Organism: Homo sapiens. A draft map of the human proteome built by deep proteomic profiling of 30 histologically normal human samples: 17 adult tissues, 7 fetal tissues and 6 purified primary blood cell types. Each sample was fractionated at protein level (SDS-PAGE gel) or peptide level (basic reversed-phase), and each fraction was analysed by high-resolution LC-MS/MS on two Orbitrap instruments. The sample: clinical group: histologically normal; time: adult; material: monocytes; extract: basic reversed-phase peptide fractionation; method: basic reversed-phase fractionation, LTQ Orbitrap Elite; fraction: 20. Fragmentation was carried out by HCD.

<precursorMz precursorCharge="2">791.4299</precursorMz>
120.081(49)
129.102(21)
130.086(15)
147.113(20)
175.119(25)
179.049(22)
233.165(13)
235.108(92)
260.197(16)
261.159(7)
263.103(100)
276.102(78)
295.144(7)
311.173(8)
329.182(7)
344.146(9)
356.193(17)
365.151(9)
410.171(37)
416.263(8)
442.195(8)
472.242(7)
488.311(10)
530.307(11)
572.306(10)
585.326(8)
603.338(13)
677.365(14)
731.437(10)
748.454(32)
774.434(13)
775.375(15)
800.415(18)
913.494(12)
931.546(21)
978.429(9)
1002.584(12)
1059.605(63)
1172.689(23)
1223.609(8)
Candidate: DFFLGASLKDEVLK
Est. probability: 0.99
PTMs: none
Elemental formula: C74H116N16O22
Theoretical neutral mass: 1580.8450 Da
Error: +0.2 ppm
Backbone bonds with an ion: 10 of 13
Species: Homo sapiens
Observed mass: 1580.845 Da
Assignments:
immonium F	120.081
y1-H2O	129.102
y1-NH3	130.086
y1	147.113
int. FL-CO	233.165
a2	235.108
y2	260.197
int. FL	261.159
b2	263.103
int. FF	295.144
int. LGAS	329.182
int. DEV	344.146
b3	410.171
int. KDEV	472.242
y4	488.311
y10 2+	530.307
y5-H2O	585.326
y5	603.338
y6	731.437
y8	931.546
y9	1002.584
y10	1059.605
y11	1172.689